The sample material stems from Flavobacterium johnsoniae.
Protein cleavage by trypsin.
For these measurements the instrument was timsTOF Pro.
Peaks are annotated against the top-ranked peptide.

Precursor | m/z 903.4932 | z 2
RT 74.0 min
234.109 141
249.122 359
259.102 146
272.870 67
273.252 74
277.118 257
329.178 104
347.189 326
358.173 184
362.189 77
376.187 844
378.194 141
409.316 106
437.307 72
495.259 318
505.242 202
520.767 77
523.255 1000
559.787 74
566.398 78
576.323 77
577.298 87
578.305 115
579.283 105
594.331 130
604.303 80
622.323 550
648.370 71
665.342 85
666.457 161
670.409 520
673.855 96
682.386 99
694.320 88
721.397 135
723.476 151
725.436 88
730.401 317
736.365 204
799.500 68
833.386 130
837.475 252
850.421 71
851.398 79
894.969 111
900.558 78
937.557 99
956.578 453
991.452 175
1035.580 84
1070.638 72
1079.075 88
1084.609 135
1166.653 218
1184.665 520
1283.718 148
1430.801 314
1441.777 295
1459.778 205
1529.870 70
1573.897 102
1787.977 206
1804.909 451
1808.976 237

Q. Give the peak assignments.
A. 523.255 b4 | 376.187 b3 | 622.323 b5 | 670.409 y6 | 1184.665 y11 | 956.578 y9 | 249.122 a2 | 347.189 y3 | 495.259 a4 | 730.401 b13^2 | 1430.801 y13 | 1441.777 b13-18 | 277.118 b2 | 837.475 b15^2 | 1166.653 y11-18 | 736.365 b6 | 505.242 b4-18 | 358.173 b3-18 | 991.452 b9-17 | 234.109 y2 | 721.397 b13-18^2 | 594.331 a5 | 833.386 b7-17 | 329.178 y3-18 | 673.855 b12^2 | 665.342 b12-17^2 | 559.787 b10-18^2 | 1529.870 y14

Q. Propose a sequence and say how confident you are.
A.
* EFVFVNNGTKPLIITN: 99%

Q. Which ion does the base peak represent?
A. m/z 523.255 is assigned as b4, that is, the first 4 residues (EFVF), charge 1+.

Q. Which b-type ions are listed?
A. b2, b3, b4, b5, b6, b12, b13 and b15.

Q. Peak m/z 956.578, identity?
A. That peak, m/z 956.578, is y9: the last 9 residues (GTKPLIITN), charge 1+.